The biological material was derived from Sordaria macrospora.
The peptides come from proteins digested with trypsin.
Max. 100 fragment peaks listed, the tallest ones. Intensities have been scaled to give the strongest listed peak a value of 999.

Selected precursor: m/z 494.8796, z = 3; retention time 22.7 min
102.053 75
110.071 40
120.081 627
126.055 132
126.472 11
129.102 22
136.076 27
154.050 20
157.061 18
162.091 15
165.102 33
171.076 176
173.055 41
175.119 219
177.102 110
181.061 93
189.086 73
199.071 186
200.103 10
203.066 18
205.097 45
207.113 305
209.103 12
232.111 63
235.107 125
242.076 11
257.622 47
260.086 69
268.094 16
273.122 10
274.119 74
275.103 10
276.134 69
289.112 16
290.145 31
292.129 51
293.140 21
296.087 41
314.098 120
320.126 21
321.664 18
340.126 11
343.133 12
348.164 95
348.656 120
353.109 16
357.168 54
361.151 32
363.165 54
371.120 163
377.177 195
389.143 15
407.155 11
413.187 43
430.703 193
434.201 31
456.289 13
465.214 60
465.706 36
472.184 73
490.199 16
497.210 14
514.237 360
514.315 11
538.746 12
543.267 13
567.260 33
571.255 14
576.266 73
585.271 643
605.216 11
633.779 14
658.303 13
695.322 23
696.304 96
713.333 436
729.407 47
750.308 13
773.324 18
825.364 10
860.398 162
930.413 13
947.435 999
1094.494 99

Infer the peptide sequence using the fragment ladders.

Precursor m/z = 494.8796, charge = 3+, neutral mass = 1481.617 Da.

In the y series, reading runs from the C-terminus and begins at water plus a proton (19.018):
y1 175.119: +156.101 = R
y2 290.145: +115.026 = D
y3 377.177: +87.032 = S
y4 514.237: +137.060 = H
y5 585.271: +71.034 = A
y6 713.333: +128.062 = Q
y7 860.398: +147.065 = F
y8 947.435: +87.037 = S
y9 1094.494: +147.059 = F
MH+ exceeds the last y ion by 388.13, corresponding to an open gap

The steps fix [388.13]FSFQAHSDR, where a mass stands for residues that they leave open.

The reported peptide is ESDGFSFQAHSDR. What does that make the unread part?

388.13: ESDG, 388.123 by calculation
The peptide's calculated mass is 1481.617 Da.

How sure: 99%
Explained peaks:
102.053: a1
110.071: imm(H)
120.081: imm(F)
173.055: internal DG
175.119: y1
177.102: internal GF-CO
189.086: a2
199.071: b2-H2O
200.103: internal QA
203.066: internal SD
205.097: internal GF
207.113: internal FS-CO
209.103: internal AH
235.107: internal FS
242.076: internal SDG-H2O
257.622: y4++
260.086: internal SDG
273.122: y2-NH3
274.119: internal GFS-H2O
276.134: internal FQ
290.145: y2
292.129: internal GFS
293.140: y5++
314.098: b3-H2O
320.126: internal DGF
340.126: internal HSD
348.164: y6-H2O++
348.656: y6-NH3++
357.168: y6++
363.165: internal SFQ
371.120: b4-H2O
377.177: y3
407.155: internal SDGF
430.703: y7++
434.201: internal SFQA
465.214: y8-H2O++
465.706: y8-NH3++
497.210: y4-NH3
514.237: y4
538.746: y9-H2O++
567.260: y5-H2O
576.266: y10++
585.271: y5
605.216: b6-H2O
633.779: y11++
695.322: y6-H2O
696.304: y6-NH3
713.333: y6
860.398: y7
930.413: y8-NH3
947.435: y8
1094.494: y9